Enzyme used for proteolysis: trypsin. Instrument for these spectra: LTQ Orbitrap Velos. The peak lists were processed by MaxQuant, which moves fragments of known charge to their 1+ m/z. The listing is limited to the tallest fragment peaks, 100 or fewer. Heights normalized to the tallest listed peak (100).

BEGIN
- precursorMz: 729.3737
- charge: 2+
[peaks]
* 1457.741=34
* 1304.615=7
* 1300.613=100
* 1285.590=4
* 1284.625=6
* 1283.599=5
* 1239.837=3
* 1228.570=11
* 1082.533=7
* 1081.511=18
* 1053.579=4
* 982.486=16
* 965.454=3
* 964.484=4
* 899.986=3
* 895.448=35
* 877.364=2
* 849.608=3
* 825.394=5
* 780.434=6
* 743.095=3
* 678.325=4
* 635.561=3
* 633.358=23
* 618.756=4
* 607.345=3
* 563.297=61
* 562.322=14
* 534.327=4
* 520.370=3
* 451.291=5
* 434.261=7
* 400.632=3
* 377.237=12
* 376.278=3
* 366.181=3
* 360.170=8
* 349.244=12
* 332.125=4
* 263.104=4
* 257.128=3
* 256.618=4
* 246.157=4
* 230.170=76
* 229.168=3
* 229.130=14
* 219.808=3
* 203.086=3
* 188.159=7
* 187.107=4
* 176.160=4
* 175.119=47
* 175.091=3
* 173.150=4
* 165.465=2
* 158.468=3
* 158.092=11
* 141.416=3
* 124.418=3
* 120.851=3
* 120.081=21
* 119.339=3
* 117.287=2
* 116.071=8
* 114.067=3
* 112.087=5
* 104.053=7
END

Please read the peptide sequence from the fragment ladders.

With a charge of 2+, the precursor at m/z 729.3737 amounts to 1456.733 Da as a neutral molecule.

Series: y; read from: C-terminus; start: water plus a proton (19.018):
y1 175.119: +156.101 = R
y2 246.157: +71.038 = A
y(n) 563.297: +317.140 = a gap (residues unknown)
y(n) 678.325: +115.028 = D
y(n) 825.394: +147.069 = F
y(n) 1081.511: +256.117 = maybe Q + Q
Subtracting the last y ion from MH+: 376.23 = F with the terminal +229.16

From a start of one proton (1.007), the b ions read from the N-terminal end:
b1 377.237: +376.230 = F with the terminal +229.16
b2 434.261: +57.024 = G
b3 562.322: +128.061 = Q
b4 633.358: +71.036 = A
b6 895.448: +262.090 = a mass that would fit D + F, or M + M
b7 982.486: +87.038 = S

Between the cleavages of b 982.486 and y 246.157, by the precursor mass: 230.10 = a mass that would fit E + T, or M + V

Sequence with mass gaps: [TMT6plex]-FGQAFDS[gap 230.10]AR.

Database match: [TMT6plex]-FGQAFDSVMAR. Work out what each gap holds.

VM weighs 230.109, for the gap of 230.10.
Its calculated mass is 1456.734 Da, and the precursor gives 1456.733.

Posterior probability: 99%
Fragment ions:
| m/z | ion |
|---|---|
| 104.053 | M immonium |
| 112.087 | R-17 immonium |
| 120.081 | F immonium |
| 158.092 | y1-17 |
| 175.091 | int. MA-28 |
| 175.119 | y1 |
| 187.107 | int. SV |
| 203.086 | int. MA |
| 229.130 | y2-17 |
| 230.170 | tag ion |
| 246.157 | y2 |
| 263.104 | int. FD |
| 349.244 | a1 |
| 360.170 | y3-17 |
| 377.237 | b1 |
| 434.261 | b2 |
| 534.327 | a3 |
| 562.322 | b3 |
| 563.297 | y5 |
| 633.358 | b4 |
| 678.325 | y6 |
| 825.394 | y7 |
| 895.448 | b6 |
| 965.454 | b7-17 |
| 982.486 | b7 |
| 1081.511 | y10 |
| 1457.741 | parent |